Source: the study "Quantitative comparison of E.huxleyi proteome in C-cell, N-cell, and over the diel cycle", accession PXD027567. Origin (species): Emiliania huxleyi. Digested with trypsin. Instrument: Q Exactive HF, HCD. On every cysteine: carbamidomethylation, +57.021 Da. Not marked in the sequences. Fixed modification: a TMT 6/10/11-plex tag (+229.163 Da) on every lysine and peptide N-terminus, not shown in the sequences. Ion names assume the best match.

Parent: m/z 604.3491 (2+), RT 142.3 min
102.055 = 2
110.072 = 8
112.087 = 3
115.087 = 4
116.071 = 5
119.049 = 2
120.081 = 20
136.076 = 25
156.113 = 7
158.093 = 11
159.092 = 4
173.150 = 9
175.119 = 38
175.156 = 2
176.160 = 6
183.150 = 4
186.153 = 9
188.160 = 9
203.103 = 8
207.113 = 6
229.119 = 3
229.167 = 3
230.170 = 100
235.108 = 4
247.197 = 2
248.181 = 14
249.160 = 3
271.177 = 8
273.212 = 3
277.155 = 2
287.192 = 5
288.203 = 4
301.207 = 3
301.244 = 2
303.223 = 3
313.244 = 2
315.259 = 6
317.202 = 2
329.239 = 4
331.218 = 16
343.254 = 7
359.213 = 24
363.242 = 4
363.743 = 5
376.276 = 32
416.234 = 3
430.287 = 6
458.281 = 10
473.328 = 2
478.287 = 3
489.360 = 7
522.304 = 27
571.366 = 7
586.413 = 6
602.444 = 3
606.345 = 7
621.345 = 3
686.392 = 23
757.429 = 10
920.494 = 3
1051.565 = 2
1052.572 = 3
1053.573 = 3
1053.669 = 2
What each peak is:
* 175.119 = y1 +R
* 288.203 = y2 +L
* 522.304 = y4 +AY
* 359.213 = b1 +E
* 458.281 = b2 +V
* 571.366 = b3 +L
* 686.392 = b4 +D
* 757.429 = b5 +A
* 920.494 = b6 +Y
* 158.093 = y1-NH3
* 271.177 = y2-NH3
* 331.218 = a1
* 430.287 = a2
* 102.055 = imm. E
* 112.087 = imm. R-NH3
* 136.076 = imm. Y
* 230.170 = intact tag
Peptide matches:
#1 EVLDAYLR, probability 0.99
Modified residues: only the fixed ones; Backbone bonds with an ion: 7 of 7; Measured neutral mass: 1206.684 Da; Order not shown by the fragments: none